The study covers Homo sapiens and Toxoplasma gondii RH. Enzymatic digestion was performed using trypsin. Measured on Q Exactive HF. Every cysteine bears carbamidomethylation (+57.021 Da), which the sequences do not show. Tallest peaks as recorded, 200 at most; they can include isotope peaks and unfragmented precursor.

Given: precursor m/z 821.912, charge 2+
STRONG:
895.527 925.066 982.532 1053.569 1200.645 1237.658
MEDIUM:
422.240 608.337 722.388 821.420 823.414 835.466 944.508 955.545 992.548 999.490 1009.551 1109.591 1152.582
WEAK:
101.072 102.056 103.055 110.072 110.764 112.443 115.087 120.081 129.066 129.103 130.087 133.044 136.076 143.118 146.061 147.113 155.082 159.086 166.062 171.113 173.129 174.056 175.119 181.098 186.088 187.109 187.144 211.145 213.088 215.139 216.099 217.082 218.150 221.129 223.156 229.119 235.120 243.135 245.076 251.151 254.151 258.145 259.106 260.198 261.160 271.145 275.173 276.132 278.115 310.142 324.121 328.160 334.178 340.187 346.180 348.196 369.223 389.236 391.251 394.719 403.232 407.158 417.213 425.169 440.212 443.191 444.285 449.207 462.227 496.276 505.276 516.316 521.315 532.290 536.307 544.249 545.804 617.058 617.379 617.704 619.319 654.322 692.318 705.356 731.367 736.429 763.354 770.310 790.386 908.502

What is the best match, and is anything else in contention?
EDPTFAFLNSVFQK
Match confidence: firm, 99%
Other candidates: -

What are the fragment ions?
101.072 [Q immonium], 102.056 [a1], 120.081 [F immonium], 129.103 [y1-H2O], 130.087 [y1-NH3], 147.113 [y1], 217.082 [a2], 245.076 [b2], 258.145 [y2-NH3], 275.173 [y2], 324.121 [b3-H2O], 334.178 [SVF internal], 417.213 [PTFA internal], 422.240 [y3], 425.169 [b4-H2O], 521.315 [y4], 608.337 [y5], 705.356 [y6-NH3], 722.388 [y6], 835.466 [y7], 982.532 [y8], 1053.569 [y9], 1200.645 [y10]

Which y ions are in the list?
y1, y2, y3, y4, y5, y6, y7, y8, y9 and y10.

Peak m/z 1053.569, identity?
m/z 1053.569 is y9: the last 9 residues (AFLNSVFQK), charge 1+.